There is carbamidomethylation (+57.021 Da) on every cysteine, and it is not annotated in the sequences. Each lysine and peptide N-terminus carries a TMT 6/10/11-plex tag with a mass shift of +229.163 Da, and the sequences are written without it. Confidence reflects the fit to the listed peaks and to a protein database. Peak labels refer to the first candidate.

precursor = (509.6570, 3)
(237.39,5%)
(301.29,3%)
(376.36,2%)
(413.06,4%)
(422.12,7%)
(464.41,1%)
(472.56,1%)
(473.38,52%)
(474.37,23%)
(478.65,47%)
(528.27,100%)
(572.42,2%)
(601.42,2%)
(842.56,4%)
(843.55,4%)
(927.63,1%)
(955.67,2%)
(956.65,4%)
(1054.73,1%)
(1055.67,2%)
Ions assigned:
y1 +K: 376.36
y2 +P: 473.38
y2²⁺: 237.39
y3 +V: 572.42
b6: 842.56
b6²⁺: 422.12
b7 +L: 955.67
b7²⁺: 478.65
b8 +V: 1054.73
b8²⁺: 528.27
b6-H2O²⁺: 413.06
Assignment: IAPTTELVPK
Posterior probability: 0.90
PTMs: only the fixed ones; Formula: C65[13C]8H125N13[15N]2O19; Precursor mass error: +0.4 ppm; Bonds covered: 4 of 9; Protein match: Intermembrane lipid transfer protein VPS13A (VPS13A, Q96RL7); Position in protein: 1709-1718; Organism: Homo sapiens

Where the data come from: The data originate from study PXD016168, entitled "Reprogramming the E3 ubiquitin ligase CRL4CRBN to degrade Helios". The sample originates from Homo sapiens. Digestion: trypsin. MS/MS on Orbitrap Fusion Lumos, fragmentation by CID. Low-resolution MS/MS; allow 0.5 m/z on fragment masses.